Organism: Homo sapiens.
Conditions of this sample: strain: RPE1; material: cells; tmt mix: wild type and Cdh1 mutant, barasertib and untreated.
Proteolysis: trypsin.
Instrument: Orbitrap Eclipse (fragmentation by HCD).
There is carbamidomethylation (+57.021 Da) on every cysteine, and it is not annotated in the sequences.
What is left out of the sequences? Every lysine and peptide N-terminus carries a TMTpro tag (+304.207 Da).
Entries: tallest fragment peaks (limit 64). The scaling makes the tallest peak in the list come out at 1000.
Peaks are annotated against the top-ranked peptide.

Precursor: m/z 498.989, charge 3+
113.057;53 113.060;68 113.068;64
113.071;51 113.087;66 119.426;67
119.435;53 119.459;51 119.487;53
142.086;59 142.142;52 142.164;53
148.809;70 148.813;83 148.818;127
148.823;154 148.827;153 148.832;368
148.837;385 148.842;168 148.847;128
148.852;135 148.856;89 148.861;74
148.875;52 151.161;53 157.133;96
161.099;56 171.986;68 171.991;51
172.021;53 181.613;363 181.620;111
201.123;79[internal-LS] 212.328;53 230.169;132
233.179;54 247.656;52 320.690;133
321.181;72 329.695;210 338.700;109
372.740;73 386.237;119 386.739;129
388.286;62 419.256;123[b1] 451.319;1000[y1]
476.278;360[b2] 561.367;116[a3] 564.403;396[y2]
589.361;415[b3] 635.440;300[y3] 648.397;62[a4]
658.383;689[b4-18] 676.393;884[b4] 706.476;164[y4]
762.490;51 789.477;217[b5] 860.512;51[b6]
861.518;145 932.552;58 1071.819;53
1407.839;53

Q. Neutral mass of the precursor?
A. 1493.945 Da, from (m/z − 1.00728) × 3.

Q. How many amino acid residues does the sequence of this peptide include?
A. The peptide is 9 residues long.

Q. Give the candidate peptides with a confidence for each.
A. NGLSLAALK
Assignment confidence: confident, 99%
Competing matches: nothing close

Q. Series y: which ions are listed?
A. y1, y2, y3 and y4.

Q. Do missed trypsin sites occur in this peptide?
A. No site was missed.

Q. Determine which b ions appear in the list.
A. b1, b2, b3, b4, b5 and b6.

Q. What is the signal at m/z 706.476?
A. m/z 706.476 corresponds to y4, i.e. the last 4 residues (AALK), charge 1+.